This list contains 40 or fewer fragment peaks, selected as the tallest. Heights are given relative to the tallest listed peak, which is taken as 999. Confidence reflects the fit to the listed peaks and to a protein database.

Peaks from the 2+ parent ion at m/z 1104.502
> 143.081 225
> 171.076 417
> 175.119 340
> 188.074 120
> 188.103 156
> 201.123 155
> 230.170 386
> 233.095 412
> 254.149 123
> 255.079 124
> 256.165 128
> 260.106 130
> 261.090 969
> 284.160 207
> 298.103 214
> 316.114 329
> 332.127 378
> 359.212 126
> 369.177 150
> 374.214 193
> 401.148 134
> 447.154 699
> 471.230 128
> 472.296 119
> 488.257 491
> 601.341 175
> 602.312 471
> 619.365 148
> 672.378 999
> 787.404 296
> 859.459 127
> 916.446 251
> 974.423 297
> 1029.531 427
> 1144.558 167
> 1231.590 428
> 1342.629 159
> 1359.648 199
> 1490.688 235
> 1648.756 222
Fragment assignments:
y6: 672.38
b2: 261.09
b4: 447.15
y4: 488.26
y11: 1231.59
y9: 1029.53
a2: 233.10
b3: 332.13
y1: 175.12
EAD internal: 316.11
y7: 787.40
y8: 916.45
y13: 1490.69
y15: 1648.76
EAD-H2O internal: 298.10
y12: 1359.65
y3: 374.21
y5: 601.34
y10: 1144.56
y12-NH3: 1342.63
IS internal: 201.12
MQ internal: 260.11
y4-NH3: 471.23
ID: MEADISAMQSDLEDAINAQR
Estimated probability: 99%
Lower-ranked matches: none close
Mods: none | Formula: C88H146N26O36S2 | Matched intensity: 70% | Bonds covered: 16 of 19 | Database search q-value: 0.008 | Source protein: Paramyosin (A0A286QYA2) | Neutral mass: 2206.989 Da

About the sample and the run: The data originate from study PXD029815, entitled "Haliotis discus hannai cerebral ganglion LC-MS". The sample was taken from Haliotis discus hannai. The enzyme used for digestion was trypsin. Note that the data were acquired on LTQ FT with HCD fragmentation.